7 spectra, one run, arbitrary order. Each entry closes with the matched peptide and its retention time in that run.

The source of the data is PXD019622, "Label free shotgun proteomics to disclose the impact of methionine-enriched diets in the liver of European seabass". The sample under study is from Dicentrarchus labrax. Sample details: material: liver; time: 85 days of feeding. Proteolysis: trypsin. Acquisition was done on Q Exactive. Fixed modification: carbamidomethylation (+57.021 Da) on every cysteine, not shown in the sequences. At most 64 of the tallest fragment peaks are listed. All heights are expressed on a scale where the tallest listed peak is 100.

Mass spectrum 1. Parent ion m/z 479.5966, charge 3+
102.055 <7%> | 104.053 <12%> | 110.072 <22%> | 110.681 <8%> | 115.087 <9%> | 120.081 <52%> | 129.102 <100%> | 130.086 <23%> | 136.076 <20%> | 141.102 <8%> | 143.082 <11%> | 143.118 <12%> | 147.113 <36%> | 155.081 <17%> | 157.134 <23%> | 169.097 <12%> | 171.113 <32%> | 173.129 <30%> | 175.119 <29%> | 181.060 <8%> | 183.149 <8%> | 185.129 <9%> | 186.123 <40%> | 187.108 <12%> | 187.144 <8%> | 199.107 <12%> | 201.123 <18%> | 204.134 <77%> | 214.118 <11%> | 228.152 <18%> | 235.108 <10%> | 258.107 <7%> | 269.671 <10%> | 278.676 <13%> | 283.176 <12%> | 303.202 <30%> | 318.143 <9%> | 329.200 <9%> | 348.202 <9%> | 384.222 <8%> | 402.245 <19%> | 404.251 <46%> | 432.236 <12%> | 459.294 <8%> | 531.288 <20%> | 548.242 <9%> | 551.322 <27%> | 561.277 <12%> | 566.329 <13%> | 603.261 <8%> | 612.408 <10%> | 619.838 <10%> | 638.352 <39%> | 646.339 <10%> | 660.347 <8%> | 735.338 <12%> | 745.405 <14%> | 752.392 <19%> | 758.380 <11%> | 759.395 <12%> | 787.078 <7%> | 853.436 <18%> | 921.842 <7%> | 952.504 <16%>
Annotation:
120.081 imm. F
129.102 y1-H2O
130.086 y1-NH3
147.113 y1
155.081 internal-PG
171.113 a2
173.129 internal-TV-CO
186.123 y2-H2O
187.108 y2-NH3
199.107 b2
201.123 internal-TV
204.134 y2
235.108 internal-SF
283.176 internal-PGK
303.202 y3
384.222 b4
404.251 y4
551.322 y5
566.329 b6-H2O
619.838 y12++
638.352 y6
752.392 y7
853.436 y8
952.504 y9
Best match: TPGKTVTNSFTVGK
Confidence: firm
RT (min): 29.5

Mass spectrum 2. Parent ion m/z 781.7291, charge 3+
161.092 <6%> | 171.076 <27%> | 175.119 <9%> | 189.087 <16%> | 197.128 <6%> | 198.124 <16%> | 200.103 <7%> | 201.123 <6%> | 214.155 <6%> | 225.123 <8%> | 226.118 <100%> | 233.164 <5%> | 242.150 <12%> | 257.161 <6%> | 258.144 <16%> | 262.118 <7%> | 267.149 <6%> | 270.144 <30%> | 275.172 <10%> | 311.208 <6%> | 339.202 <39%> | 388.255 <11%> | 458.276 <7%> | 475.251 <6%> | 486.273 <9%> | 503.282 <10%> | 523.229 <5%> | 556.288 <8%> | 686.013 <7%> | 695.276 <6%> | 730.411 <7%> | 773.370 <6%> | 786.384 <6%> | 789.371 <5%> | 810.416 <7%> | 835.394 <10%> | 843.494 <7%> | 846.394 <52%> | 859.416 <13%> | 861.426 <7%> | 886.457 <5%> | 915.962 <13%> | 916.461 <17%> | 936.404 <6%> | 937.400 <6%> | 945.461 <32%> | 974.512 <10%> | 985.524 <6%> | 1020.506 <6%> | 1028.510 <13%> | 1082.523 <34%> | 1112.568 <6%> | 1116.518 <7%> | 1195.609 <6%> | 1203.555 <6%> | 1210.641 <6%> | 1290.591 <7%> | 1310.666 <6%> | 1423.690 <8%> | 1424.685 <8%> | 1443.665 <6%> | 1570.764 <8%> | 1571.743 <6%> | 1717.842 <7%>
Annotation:
161.092 a2
171.076 b2-H2O
189.087 b2
197.128 internal-VP
198.124 internal-PQ-CO
201.123 internal-TV
214.155 internal-QI-CO
226.118 internal-PQ
242.150 internal-QI
257.161 y2-H2O
258.144 y2-NH3
262.118 internal-FN
270.144 b3-H2O
275.172 y2
339.202 internal-PQI
388.255 y3
486.273 internal-PQIF
503.282 y4
523.229 internal-FFNN
686.013 y18+++
789.371 y7
846.394 y8
859.416 y15++
915.962 y16++
916.461 y16++ isotope
945.461 y9
1028.510 y18++
1082.523 y10
1195.609 y11
1423.690 y13
1424.685 y13 isotope
1570.764 y14
1717.842 y15
Best match: STVPQIFFNNIHVGGNDDLQK
Confidence: firm
RT (min): 108.2

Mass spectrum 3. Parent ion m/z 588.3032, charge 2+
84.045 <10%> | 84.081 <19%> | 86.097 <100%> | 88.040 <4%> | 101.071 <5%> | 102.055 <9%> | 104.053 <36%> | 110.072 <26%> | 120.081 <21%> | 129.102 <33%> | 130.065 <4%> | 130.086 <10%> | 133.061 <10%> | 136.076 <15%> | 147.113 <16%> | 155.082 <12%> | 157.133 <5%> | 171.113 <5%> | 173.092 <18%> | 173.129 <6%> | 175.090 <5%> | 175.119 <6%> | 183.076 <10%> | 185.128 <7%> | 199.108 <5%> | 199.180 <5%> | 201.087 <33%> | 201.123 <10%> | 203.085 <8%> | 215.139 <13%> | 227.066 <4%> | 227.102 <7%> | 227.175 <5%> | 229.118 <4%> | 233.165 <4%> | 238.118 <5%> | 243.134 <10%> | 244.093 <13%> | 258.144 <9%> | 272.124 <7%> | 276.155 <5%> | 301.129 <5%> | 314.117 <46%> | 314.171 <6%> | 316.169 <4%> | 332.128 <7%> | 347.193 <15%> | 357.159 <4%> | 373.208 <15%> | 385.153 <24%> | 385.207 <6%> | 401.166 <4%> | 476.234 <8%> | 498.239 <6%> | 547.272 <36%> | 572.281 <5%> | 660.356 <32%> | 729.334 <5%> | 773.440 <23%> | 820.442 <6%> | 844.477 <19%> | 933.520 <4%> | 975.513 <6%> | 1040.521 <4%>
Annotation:
84.045 imm. E-H2O
84.081 imm. K-NH3
86.097 imm. L/I
102.055 a1
104.053 imm. M
129.102 y1-H2O
130.086 y1-NH3
147.113 y1
157.133 internal-AL-CO
173.092 a2
175.090 internal-AM-CO
183.076 b2-H2O
185.128 internal-AL
199.180 internal-LI-CO
201.087 b2
203.085 internal-AM
227.175 internal-LI
258.144 y2-H2O
272.124 internal-AEA
276.155 y2
314.117 b3-H2O
314.171 internal-IAE
316.169 internal-MAL
332.128 b3
347.193 y3
385.153 b4-H2O
385.207 internal-IAEA
401.166 internal-AEAE
476.234 y4
498.239 b5-H2O
547.272 y5
660.356 y6
773.440 y7
844.477 y8
975.513 y9
Best match: EAMALIAEAEK
Confidence: firm
RT (min): 71.3

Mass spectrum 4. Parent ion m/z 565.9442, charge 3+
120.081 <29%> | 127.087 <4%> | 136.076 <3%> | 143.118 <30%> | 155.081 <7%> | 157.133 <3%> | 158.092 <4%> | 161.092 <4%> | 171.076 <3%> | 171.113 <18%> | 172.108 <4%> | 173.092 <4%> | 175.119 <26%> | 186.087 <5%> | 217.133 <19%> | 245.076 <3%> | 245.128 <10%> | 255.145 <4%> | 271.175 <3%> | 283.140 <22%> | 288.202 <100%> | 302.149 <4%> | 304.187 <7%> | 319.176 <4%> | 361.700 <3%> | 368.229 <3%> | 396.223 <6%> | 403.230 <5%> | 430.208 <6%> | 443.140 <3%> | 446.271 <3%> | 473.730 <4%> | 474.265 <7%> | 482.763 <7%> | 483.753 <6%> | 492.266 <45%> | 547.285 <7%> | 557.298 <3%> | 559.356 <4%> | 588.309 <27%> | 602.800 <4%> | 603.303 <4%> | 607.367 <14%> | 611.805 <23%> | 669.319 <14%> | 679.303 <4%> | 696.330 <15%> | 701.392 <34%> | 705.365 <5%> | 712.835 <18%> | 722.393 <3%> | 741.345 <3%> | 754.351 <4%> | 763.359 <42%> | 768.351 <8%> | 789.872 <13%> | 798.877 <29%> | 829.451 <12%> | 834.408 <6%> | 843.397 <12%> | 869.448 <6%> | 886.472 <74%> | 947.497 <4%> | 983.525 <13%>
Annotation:
136.076 imm. Y
143.118 a2
158.092 y1-NH3
171.113 b2
175.119 y1
304.187 y4++
361.700 y5++
482.763 y7++
547.285 y8++
602.800 y9-H2O++
603.303 y9-H2O++ isotope
607.367 y4
611.805 y9++
669.319 y10++
705.365 y5-NH3
712.835 y11++
722.393 y5
754.351 y12-H2O++
763.359 y12++
789.872 y13-H2O++
798.877 y13++
834.408 y6-NH3
947.497 y7-NH3
Best match: VATSDEELEDLYRR
Confidence: firm
Likely interfering peptide: FPGQLNADLR (2+, m/z 565.80): b2 245.128, y2 288.202, b3 302.149, y3 403.230, b4 430.208, y4 474.265, y5 588.309, y6 701.392, y7 829.451, b8 843.397, y8 886.472, y9 983.525
RT (min): 66.3

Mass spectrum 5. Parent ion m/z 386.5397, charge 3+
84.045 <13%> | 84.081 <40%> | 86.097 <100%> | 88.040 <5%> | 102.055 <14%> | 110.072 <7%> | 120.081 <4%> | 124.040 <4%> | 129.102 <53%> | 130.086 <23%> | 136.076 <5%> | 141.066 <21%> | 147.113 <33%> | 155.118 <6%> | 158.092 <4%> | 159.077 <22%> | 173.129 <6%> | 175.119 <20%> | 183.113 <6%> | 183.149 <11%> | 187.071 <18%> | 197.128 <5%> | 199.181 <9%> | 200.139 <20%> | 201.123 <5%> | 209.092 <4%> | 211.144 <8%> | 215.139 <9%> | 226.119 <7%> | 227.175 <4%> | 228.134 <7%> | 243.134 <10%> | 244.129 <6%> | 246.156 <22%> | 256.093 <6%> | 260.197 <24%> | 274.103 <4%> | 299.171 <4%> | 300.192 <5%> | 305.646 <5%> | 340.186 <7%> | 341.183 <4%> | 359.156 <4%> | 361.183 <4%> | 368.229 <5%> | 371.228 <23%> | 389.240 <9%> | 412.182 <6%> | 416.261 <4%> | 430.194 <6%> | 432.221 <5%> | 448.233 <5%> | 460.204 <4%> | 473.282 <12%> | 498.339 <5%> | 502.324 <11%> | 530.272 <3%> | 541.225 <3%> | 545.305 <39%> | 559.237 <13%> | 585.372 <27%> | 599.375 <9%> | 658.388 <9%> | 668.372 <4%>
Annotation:
84.045 imm. E-H2O
84.081 imm. K-NH3
86.097 imm. L/I
88.040 imm. D
102.055 imm. E
129.102 y1-H2O
130.086 y1-NH3
147.113 y1
159.077 a2
187.071 b2
260.197 y2
300.192 y5++
340.186 internal-EPL
359.156 internal-DKD
371.228 y3-H2O
389.240 y3
412.182 b4-H2O
430.194 b4
502.324 y4
541.225 b5-H2O
559.237 b5
599.375 y5
Best match: ADKDEPLELK
Confidence: firm
RT (min): 30.8

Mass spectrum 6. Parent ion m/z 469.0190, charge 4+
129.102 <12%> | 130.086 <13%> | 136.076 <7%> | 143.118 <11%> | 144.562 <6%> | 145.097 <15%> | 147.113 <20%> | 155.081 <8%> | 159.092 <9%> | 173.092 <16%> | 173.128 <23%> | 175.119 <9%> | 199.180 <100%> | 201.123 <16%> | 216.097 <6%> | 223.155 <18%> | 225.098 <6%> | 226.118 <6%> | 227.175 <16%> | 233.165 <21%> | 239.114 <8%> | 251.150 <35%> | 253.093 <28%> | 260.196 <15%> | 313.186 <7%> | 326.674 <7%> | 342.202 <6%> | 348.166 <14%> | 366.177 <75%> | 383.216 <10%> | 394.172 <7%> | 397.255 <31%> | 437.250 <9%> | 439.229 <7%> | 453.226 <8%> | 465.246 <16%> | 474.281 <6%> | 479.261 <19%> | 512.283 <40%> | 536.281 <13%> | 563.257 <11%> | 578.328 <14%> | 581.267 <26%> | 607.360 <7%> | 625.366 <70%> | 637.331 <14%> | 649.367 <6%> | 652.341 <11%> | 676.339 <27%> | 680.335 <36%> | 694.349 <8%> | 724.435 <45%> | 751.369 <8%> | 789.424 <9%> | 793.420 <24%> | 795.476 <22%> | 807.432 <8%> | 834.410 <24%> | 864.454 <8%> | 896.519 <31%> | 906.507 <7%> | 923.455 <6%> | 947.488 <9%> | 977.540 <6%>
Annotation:
129.102 y1-H2O
130.086 y1-NH3
147.113 y1
199.180 a2
227.175 b2
260.196 y2
313.186 y5++
342.202 b3
366.177 internal-DLH
397.255 y3
465.246 internal-VLDH
479.261 internal-IDLH
512.283 y4
607.360 y5-H2O
625.366 y5
724.435 y6
789.424 b7-H2O
795.476 y7
807.432 b7
896.519 y8
906.507 b8
977.540 b9
Best match: LIDLHTNVATAVLDHIK
Confidence: firm
RT (min): 105.8

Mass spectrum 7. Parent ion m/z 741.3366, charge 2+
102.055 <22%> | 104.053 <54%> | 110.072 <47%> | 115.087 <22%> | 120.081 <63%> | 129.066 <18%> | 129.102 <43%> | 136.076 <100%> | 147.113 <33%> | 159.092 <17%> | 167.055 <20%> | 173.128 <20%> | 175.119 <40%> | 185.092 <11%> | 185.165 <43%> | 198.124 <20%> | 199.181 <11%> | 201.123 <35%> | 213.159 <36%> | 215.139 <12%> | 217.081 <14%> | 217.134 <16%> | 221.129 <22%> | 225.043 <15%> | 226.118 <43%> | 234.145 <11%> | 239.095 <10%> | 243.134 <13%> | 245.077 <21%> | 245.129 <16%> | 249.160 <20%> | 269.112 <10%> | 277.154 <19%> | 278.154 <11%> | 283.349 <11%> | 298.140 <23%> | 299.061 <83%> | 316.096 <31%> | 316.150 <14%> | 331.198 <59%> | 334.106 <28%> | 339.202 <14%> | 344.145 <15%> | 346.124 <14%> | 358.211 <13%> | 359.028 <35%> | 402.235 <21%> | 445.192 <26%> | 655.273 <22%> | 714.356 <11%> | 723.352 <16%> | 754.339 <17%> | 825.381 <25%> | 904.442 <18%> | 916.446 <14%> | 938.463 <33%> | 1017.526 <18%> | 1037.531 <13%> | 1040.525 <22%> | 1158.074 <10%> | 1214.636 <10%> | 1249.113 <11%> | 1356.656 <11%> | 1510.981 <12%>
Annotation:
102.055 imm. E
104.053 imm. M
129.102 y1-H2O
147.113 y1
234.145 y2
316.096 b3-H2O
331.198 y3
334.106 b3
402.235 y4
904.442 y8
1017.526 y9
Best match: DSMMIEEMLAPSK
Confidence: firm
RT (min): 122.0